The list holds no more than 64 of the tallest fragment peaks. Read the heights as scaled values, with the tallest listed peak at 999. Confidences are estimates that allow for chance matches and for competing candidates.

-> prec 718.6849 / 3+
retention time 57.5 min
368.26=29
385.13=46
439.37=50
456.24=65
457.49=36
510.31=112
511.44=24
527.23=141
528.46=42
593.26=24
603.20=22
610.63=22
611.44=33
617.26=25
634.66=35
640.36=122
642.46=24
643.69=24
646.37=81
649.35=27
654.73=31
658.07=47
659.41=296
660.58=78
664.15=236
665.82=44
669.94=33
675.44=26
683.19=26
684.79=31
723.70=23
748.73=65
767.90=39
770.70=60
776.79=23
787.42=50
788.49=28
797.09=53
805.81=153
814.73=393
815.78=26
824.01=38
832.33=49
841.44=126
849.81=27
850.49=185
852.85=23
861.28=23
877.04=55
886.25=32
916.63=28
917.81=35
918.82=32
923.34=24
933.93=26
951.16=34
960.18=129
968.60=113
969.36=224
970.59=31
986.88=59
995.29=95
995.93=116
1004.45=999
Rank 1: AAQNAAPNLNATTEQPKNTAE
Chance of being right: 99%
Modifications: none
Elemental formula: C88H144N28O35
Monoisotopic mass: 2153.0349 Da
Precursor error: -0.9 ppm
Matched intensity: 47%
Bonds covered: 7 of 20
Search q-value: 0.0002
Neutral mass: 2153.033 Da
Order not shown by the fragments: A1-N4, P7-E14, P16-T19
Fragment assignments:
1004.45: b_20 2+
814.73: y_15 2+
659.41: y_6
805.81: y_15-H2O 2+ or y_15-NH3 2+
527.23: b_6
968.60: b_19 2+
995.29: b_20-H2O 2+
660.58: y_6 isotope
456.24: b_5
787.42: y_7
385.13: b_4
788.49: y_7 isotope

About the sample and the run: Sample from Schizosaccharomyces pombe OY26. Recorded for this sample: strain: oy26; material: whole cell lysate; extract: in-gel digest with GluC. Cleavage enzyme: Glu-C. The mass spectrometer used was LTQ Orbitrap Elite, with CID as the fragmentation method. Low-resolution MS/MS; allow 0.5 m/z on fragment masses.